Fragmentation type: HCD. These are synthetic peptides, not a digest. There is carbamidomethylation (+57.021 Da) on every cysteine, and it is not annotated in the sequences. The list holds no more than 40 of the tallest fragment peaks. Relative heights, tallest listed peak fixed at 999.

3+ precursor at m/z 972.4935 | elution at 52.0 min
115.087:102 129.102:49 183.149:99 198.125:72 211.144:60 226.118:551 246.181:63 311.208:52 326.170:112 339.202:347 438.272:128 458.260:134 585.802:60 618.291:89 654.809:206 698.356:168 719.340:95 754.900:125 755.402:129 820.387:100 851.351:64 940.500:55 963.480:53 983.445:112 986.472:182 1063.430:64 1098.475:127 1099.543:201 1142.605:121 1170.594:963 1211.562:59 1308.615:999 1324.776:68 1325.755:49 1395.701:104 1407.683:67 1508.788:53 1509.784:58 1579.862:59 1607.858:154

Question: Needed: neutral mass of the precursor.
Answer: 2914.459 Da, obtained as 3 × (m/z − 1.00728).

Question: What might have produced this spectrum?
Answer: LFYRYQDLAPQLVPLDYTTCPDVK, probability 0.99

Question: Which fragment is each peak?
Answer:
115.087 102 n/a
129.102 49 y1-H2O
183.149 99 int(PL-CO)
198.125 72 int(PQ-CO)
211.144 60 int(PL)
226.118 551 int(PQ)
246.181 63 y2
311.208 52 n/a
326.170 112 int(PLD)
339.202 347 int(PQL)
438.272 128 int(PQLV)
458.260 134 y4
585.802 60 b9^2+
618.291 89 y5
654.809 206 y11^2+
698.356 168 b11^2+
719.340 95 y6
754.900 125 b12^2+
755.402 129 b12^2+ 13C
820.387 100 y7
851.351 64 n/a
940.500 55 n/a
963.480 53 n/a
983.445 112 y8
986.472 182 b7
1063.430 64 n/a
1098.475 127 y9
1099.543 201 n/a
1142.605 121 a9
1170.594 963 b9
1211.562 59 y10
1308.615 999 y11
1324.776 68 n/a
1325.755 49 n/a
1395.701 104 b11
1407.683 67 y12
1508.788 53 b12
1509.784 58 b12 13C
1579.862 59 a13
1607.858 154 b13

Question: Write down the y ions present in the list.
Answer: y2, y4, y5, y6, y7, y8, y9, y10, y11 and y12.

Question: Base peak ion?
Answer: The signal at m/z 1308.615 corresponds to y11, namely the last 11 residues (PLDYTTCPDVK), charge 1+.